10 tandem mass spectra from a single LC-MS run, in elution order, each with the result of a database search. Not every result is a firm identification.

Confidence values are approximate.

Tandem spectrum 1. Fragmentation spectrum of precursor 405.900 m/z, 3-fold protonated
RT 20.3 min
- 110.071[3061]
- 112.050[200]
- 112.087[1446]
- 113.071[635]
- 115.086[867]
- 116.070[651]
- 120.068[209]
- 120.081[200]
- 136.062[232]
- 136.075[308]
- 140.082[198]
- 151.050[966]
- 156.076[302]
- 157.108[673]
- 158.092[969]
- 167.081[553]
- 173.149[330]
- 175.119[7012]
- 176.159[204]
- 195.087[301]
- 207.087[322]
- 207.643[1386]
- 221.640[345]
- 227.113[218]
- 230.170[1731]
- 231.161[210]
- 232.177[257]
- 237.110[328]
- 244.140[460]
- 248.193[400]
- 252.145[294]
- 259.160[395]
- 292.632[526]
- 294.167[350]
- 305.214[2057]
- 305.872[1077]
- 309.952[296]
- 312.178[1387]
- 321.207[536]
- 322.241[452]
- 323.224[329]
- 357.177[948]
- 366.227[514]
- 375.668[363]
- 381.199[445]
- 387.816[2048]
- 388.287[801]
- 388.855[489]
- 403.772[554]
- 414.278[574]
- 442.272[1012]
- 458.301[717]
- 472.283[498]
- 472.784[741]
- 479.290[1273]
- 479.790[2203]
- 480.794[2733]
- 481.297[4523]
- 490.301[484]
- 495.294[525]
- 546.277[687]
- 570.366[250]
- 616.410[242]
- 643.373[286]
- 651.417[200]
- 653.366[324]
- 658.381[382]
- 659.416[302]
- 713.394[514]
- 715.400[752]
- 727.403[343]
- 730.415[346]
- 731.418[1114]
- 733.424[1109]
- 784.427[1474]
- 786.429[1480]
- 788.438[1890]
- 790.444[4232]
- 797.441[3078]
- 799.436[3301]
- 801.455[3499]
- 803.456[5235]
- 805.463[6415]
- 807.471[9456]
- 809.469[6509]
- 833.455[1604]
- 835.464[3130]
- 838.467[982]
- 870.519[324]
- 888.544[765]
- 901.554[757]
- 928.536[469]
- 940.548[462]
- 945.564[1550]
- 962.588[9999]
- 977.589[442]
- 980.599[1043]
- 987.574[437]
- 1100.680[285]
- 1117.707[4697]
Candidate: none found

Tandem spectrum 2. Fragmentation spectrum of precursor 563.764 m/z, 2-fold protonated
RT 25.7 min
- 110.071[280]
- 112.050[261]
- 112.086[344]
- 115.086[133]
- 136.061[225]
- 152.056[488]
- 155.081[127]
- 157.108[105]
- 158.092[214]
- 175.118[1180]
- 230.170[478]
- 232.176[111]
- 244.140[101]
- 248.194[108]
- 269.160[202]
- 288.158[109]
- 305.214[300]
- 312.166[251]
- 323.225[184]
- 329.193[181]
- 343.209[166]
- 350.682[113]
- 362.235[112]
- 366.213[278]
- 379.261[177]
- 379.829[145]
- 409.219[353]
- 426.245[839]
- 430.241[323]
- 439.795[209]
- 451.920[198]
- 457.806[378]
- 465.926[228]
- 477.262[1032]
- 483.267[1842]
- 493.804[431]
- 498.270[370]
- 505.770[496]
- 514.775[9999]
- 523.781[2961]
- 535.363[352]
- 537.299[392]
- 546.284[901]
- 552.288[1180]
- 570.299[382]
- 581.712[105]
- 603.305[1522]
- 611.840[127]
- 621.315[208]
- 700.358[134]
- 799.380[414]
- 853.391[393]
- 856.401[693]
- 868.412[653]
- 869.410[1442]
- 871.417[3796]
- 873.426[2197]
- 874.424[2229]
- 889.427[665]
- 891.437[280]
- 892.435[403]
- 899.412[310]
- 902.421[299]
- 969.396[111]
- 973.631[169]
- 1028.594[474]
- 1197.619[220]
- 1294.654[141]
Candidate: [+304.2071]-GDS[+79.9663]GPPGR
Confidence: very high, 99%
Formula: C37[13C]7H73N12[15N]2O18P
Identified fragments: prec-H3PO4++ = 514.78, y5 = 483.27, b4-H3PO4 = 603.31, y6-H3PO4 = 552.29, y1 = 175.12, b2 = 477.26, b3-H3PO4 = 546.28, y4 = 426.25, y4-NH3 = 409.22, imm R-NH3 = 112.09, tag ion = 305.21, y3-NH3 = 312.17, y1-NH3 = 158.09, y3 = 329.19, b5-H3PO4 = 700.36, internal GP = 155.08, b1 = 362.24, y1-H2O = 157.11

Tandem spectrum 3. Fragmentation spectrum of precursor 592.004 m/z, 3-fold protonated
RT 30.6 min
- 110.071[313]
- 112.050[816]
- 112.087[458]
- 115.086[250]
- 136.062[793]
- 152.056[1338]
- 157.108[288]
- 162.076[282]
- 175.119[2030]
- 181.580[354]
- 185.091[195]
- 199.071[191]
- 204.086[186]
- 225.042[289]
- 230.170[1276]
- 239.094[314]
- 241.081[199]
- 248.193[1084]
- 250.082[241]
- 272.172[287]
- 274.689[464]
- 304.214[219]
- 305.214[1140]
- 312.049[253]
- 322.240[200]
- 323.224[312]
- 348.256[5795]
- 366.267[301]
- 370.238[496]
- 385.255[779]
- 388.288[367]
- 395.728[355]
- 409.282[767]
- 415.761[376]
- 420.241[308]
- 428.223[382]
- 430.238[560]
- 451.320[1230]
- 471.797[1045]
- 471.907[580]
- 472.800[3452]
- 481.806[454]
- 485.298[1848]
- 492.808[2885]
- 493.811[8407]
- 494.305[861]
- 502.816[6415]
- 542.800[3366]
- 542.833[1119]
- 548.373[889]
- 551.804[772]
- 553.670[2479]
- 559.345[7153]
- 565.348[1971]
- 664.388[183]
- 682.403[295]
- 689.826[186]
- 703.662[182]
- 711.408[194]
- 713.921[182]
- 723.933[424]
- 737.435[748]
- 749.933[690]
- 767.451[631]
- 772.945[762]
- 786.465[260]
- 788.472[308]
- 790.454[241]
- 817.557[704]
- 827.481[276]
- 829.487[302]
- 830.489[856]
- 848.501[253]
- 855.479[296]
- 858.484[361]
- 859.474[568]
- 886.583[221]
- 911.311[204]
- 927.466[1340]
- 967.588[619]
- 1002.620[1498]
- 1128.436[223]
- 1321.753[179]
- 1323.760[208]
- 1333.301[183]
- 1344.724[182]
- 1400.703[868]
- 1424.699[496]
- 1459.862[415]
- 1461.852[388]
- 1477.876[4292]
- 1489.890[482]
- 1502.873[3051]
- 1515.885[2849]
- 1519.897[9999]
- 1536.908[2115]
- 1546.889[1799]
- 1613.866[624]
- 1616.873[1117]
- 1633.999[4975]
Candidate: [+304.2071]-NQSRS[+79.9663]PIK[+304.2071]R
Confidence: low, 45%
Identified fragments: prec-H3PO4+++ = 559.35, y1 = 175.12, tag ion = 305.21, y4++ = 409.28, y4 = 817.56, b5-H3PO4 = 859.47, b5-H3PO4++ = 430.24, imm R-NH3 = 112.09, b4++ = 395.73, y1-H2O = 157.11, b4 = 790.45, y5-H3PO4 = 886.58, y2++ = 304.21

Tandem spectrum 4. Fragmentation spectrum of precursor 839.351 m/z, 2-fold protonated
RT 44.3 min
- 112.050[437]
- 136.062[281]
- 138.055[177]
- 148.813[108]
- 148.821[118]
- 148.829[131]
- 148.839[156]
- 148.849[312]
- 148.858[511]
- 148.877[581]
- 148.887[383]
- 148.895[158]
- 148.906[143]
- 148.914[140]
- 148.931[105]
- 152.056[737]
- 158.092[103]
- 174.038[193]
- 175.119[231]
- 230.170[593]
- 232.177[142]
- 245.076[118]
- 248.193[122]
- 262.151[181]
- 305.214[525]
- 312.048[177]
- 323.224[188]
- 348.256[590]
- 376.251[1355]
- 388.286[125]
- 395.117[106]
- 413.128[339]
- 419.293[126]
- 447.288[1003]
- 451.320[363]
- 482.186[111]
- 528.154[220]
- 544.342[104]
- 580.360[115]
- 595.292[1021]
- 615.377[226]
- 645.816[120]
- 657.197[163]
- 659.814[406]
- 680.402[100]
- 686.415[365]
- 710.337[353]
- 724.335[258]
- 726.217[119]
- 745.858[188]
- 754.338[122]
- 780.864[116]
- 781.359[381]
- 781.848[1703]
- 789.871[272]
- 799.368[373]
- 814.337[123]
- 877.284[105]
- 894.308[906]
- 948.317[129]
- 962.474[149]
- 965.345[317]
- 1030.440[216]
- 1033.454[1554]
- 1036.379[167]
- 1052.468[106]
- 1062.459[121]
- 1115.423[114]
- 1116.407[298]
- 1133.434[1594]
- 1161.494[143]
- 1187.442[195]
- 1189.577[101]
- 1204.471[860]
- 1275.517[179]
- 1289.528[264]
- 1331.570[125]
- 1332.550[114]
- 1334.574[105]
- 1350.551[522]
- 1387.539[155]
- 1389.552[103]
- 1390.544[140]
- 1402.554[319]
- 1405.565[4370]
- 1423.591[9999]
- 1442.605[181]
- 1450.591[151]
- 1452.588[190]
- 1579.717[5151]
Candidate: no peptide assigned

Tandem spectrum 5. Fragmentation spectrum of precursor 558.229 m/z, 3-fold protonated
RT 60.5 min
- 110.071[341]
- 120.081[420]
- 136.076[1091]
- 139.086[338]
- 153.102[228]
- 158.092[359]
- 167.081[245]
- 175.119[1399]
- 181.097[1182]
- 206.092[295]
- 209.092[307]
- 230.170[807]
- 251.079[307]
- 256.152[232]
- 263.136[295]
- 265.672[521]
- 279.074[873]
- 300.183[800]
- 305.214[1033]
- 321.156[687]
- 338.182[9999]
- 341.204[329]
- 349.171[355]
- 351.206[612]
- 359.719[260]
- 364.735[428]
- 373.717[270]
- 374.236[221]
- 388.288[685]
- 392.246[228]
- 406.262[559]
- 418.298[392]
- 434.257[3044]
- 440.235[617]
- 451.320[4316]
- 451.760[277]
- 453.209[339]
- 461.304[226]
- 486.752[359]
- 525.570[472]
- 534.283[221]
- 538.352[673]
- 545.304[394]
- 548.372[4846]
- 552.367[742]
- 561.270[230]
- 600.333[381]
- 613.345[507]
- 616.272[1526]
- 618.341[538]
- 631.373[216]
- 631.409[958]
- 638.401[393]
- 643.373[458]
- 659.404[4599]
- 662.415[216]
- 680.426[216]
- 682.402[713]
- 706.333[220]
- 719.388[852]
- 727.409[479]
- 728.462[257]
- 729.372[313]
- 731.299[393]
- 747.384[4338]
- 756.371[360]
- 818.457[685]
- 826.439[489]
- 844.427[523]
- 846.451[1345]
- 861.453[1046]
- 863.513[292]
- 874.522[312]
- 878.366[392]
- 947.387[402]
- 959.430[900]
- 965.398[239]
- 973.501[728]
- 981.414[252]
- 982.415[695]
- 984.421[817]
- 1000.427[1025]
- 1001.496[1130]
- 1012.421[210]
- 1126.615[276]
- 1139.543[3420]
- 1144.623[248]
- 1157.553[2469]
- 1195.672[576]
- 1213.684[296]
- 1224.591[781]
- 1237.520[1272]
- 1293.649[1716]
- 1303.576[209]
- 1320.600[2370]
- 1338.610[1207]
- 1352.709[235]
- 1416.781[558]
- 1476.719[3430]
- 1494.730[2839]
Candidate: unknown

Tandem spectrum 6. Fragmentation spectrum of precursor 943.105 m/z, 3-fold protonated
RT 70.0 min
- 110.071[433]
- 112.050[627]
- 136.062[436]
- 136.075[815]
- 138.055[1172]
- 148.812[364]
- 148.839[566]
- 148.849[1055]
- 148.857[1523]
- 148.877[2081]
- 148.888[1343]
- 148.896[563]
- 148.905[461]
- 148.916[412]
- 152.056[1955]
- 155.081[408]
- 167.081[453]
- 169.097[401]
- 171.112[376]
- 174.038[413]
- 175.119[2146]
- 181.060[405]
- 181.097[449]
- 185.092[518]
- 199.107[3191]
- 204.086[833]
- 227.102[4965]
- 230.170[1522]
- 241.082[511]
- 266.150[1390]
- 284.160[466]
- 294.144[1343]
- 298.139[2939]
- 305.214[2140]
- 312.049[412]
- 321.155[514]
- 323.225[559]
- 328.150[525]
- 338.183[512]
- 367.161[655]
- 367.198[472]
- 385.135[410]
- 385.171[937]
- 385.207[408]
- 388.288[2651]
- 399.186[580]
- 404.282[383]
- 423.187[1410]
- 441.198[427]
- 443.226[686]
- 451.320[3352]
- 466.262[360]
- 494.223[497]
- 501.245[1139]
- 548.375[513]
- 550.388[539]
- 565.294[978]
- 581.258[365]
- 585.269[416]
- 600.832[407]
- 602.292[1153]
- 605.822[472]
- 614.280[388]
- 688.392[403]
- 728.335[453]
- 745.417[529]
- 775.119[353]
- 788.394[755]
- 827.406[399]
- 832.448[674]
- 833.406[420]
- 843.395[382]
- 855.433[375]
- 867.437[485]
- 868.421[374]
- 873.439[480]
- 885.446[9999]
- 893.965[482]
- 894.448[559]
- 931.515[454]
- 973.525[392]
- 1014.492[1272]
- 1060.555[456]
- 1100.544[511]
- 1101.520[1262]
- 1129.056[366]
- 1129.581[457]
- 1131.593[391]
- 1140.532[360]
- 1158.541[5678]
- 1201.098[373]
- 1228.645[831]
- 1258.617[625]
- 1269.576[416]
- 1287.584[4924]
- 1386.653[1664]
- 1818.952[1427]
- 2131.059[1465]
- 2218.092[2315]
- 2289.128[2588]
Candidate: [+42.0106]-AT[+79.9663]PEASGSGEK[+304.2071]VEGSEPSVTYYR
Confidence: low, 50%
Alternatives: [+42.0106]-ATPEASGS[+79.9663]GEK[+304.2071]VEGSEPSVTYYR, very low, 35%; [+42.0106]-ATPEAS[+79.9663]GSGEK[+304.2071]VEGSEPSVTYYR, very low, 15%
These differ only in where the modification sits.
Identified fragments (first sequence): y7 = 885.45, y10 = 1158.54, internal PE = 227.10, y11 = 1287.58, internal PE-CO = 199.11, internal PEA = 298.14, y19-H2O = 2289.13, y18-H2O = 2218.09, y1 = 175.12, tag ion = 305.21, y12 = 1386.65, y17-H2O = 2131.06, y13 = 1818.95, b4-H3PO4 = 423.19, internal PSV-H2O = 266.15, b3-H3PO4 = 294.14, y8 = 1014.49, y9 = 1101.52, y4 = 602.29, y3 = 501.25, internal PEAS = 385.17, imm Y = 136.08, y6 = 788.39, y7++ = 443.23, y21-NH3++ = 1258.62, internal PS = 185.09, y2-NH3 = 321.16, y2 = 338.18, b5-H3PO4 = 494.22, y7-H2O = 867.44, internal PSV = 284.16, internal PS-H2O = 167.08, y11-H2O = 1269.58, y4-NH3 = 585.27, internal PSVT = 385.21, y7-NH3 = 868.42, b6-H3PO4 = 581.26, y10-H2O = 1140.53

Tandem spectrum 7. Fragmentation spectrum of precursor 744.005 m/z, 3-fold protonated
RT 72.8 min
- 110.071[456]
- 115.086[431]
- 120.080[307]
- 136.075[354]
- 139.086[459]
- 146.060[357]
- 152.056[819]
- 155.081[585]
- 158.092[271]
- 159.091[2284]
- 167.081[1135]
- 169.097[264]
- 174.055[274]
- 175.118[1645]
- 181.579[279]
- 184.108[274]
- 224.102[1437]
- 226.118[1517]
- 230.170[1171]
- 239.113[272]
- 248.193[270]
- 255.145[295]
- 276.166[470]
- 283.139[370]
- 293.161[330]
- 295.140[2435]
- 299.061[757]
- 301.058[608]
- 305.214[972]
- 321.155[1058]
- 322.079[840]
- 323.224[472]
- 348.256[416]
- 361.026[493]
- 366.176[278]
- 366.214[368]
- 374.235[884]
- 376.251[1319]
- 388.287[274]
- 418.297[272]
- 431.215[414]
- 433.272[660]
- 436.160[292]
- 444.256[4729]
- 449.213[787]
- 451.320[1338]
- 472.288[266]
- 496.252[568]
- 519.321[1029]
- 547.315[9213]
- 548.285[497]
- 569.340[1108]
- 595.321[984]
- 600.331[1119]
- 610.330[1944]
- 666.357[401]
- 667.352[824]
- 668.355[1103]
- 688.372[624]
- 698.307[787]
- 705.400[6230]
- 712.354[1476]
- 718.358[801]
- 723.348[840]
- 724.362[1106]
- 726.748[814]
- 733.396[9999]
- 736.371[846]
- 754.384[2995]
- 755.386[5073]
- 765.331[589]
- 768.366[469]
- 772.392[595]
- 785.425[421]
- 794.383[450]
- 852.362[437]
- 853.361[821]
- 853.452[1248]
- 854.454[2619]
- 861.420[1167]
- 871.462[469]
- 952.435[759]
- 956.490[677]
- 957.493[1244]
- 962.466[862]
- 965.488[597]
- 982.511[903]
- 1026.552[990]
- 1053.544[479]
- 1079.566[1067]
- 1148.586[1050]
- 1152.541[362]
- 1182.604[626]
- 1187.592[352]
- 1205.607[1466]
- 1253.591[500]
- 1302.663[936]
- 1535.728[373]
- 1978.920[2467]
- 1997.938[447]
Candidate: [+304.2071]-AGNWPGS[+79.9663]PQVSGPS[+79.9663]PATR
Confidence: very high, 99%
Formula: C84[13C]7H143N25[15N]2O34P2
Identified fragments: b4 = 733.40, b3 = 547.32, a4 = 705.40, y4 = 444.26, y8-H3PO4 = 754.38, imm W = 159.09, y6-H3PO4 = 610.33, y1 = 175.12, b1 = 376.25, y9-H3PO4 = 853.45, a3 = 519.32, tag ion = 305.21, internal PGS[+79.9663] = 322.08, y7-H3PO4 = 667.35, b7-H3PO4 = 956.49, b2 = 433.27, y7 = 765.33, b8-H3PO4 = 1053.54, y2 = 276.17, y8 = 852.36, a1 = 348.26, y1-NH3 = 158.09

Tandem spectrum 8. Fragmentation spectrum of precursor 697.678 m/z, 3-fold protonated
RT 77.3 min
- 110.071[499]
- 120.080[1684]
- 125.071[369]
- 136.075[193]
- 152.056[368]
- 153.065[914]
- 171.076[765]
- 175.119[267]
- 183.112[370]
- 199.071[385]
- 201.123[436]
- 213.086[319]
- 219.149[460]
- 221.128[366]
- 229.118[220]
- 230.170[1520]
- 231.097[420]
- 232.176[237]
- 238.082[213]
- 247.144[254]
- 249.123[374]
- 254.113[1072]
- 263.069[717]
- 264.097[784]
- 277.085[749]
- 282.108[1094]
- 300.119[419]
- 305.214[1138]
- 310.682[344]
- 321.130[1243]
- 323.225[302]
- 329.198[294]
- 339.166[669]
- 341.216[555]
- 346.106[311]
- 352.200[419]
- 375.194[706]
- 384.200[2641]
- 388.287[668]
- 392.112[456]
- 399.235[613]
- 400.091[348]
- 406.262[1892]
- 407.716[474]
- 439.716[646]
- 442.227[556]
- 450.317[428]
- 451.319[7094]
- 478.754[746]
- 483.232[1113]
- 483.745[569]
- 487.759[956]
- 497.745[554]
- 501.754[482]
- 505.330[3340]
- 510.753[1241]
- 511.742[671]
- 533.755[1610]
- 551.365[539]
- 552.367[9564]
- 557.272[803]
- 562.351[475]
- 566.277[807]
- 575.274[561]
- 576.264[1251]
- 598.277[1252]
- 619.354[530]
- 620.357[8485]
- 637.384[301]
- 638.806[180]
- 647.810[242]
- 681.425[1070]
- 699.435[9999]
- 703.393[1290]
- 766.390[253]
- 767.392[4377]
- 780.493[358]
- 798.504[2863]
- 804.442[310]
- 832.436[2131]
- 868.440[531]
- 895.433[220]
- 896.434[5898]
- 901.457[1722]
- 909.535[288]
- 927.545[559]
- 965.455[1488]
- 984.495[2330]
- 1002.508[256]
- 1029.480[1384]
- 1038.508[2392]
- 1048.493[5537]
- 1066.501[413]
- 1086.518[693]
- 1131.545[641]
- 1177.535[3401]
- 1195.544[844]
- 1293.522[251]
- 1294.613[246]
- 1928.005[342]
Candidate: [+304.2071]-TVDM[+15.9949]ES[+79.9663]TEVFTK[+304.2071]
Confidence: high, 95%
Formula: C75[13C]14H146N15[15N]4O33PS
Identified fragments: y3 = 699.44, y2 = 552.37, b3 = 620.36, y1 = 451.32, b5 = 896.43, b4 = 767.39, b2 = 505.33, y4 = 798.50, b5-CH4SO = 832.44, b1 = 406.26, imm F = 120.08, b6-H3PO4 = 965.46, b4-CH4SO = 703.39, tag ion = 305.21, y3-H2O = 681.43, b8-H3PO4 = 1195.54, internal M[+15.9949]E = 277.09, internal DM[+15.9949] = 263.07, y5 = 927.55, y3-H2O++ = 341.22, a5 = 868.44, internal VF-CO = 219.15, internal DM[+15.9949]E = 392.11, internal EV-CO = 201.12, internal TE = 231.10, b7-H3PO4 = 1066.50, internal FT = 249.12, internal FT-CO = 221.13, y4-H2O = 780.49, internal TE-H2O = 213.09, y5-H2O = 909.54, internal VF = 247.14, b8 = 1293.52, b9-H3PO4 = 1294.61, internal EV = 229.12

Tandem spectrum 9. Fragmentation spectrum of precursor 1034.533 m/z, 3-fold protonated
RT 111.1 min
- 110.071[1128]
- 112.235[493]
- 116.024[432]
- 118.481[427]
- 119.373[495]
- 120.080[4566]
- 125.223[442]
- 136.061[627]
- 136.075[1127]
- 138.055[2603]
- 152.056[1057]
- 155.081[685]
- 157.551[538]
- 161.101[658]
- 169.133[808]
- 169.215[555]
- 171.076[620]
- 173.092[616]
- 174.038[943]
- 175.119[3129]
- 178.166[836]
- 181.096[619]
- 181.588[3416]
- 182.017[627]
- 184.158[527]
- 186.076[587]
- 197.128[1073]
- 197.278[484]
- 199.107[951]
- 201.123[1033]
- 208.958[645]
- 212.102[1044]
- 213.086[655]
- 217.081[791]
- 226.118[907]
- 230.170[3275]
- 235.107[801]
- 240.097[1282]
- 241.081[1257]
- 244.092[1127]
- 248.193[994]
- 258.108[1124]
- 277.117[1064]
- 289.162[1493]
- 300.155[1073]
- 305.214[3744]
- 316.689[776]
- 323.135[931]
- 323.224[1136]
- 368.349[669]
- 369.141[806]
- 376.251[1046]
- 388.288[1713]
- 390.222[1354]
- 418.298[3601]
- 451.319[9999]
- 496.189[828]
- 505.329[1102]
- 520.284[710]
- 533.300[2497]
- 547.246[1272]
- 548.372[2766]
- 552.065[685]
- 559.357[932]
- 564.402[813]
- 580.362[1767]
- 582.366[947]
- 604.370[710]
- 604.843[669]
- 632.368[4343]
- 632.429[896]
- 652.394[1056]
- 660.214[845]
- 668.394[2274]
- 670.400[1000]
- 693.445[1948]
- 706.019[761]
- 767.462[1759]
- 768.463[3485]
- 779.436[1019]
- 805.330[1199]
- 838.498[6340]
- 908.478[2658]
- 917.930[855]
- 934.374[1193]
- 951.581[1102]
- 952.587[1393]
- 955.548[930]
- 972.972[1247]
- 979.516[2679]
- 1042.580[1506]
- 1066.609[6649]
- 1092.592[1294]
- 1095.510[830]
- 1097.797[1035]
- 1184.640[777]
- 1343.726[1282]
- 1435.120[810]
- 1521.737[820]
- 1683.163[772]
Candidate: no peptide assigned

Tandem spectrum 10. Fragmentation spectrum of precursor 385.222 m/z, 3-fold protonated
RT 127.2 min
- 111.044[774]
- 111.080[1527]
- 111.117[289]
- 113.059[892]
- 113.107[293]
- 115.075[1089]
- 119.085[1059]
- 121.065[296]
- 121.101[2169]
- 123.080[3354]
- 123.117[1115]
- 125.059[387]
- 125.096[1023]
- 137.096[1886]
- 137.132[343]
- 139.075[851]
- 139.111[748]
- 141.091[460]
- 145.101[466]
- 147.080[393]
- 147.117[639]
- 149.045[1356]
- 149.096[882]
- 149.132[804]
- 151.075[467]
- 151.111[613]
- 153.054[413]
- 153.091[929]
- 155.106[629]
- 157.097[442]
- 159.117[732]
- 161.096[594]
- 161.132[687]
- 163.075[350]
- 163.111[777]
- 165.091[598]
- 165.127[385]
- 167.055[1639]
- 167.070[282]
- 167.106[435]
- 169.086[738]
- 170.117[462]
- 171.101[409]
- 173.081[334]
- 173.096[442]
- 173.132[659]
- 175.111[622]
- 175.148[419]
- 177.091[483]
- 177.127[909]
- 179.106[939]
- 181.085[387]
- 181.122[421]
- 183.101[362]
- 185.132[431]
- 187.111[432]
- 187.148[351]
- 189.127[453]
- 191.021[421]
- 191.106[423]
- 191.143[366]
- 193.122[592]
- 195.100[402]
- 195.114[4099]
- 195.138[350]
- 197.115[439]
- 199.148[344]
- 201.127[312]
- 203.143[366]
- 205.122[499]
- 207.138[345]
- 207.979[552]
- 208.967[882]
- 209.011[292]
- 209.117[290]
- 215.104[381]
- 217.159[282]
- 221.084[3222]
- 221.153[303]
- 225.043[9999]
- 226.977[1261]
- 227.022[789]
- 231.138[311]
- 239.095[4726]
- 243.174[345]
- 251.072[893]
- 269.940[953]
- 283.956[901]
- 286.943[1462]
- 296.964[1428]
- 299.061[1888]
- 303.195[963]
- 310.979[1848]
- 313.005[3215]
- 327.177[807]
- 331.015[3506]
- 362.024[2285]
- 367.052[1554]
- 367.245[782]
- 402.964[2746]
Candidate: unassigned

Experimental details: The material is from Mus musculus. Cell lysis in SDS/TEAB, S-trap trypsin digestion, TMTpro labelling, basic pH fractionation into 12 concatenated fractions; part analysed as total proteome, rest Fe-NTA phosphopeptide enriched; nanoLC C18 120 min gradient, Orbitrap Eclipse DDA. Proteolytic enzyme: trypsin.